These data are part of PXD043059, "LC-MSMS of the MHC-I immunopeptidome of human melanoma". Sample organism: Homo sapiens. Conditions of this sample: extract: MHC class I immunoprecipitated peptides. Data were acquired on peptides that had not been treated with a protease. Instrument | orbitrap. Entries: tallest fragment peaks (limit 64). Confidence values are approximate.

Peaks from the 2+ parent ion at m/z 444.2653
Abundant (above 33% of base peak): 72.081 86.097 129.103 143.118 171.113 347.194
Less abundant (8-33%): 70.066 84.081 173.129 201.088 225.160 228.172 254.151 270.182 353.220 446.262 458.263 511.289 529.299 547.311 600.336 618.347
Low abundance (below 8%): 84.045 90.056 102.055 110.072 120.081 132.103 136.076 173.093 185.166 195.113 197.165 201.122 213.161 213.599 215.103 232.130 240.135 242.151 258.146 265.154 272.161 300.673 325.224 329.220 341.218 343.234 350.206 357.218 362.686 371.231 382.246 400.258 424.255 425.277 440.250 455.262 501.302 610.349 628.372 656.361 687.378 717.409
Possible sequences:
1. GLVATVKEA	0.99
Modifications: none; Formula: C39H70N10O13; Monoisotopic mass: 886.5124 Da; Mass error: +4.1 ppm; Organism: Homo sapiens; Residues whose order the peaks leave open: G1-L2, K7-E8
Fragment ions: 72.081 is immonium V, 84.045 is immonium E-H2O, 84.081 is immonium K-NH3, 86.097 is immonium L/I, 90.056 is y(1), 102.055 is immonium E, 143.118 is a(2), 171.113 is b(2), 173.093 is internal AT, 173.129 is internal TV-CO, 185.166 is internal LV-CO, 201.088 is y(2)-H2O, 201.122 is internal TV, 213.161 is internal LV, 228.172 is internal VK, 240.135 is internal KE-H2O, 254.151 is internal VAT-H2O, 258.146 is internal KE, 265.154 is y(5)-H2O^2, 270.182 is b(3), 272.161 is internal VAT, 300.673 is y(6)-H2O^2, 329.220 is internal TVK, 341.218 is b(4), 347.194 is y(3), 350.206 is y(7)-H2O^2, 371.231 is internal VATV, 400.258 is internal ATVK, 424.255 is b(5)-H2O, 446.262 is y(4), 458.263 is internal TVKE, 529.299 is y(5)-H2O, 547.311 is y(5), 600.336 is y(6)-H2O, 618.347 is y(6)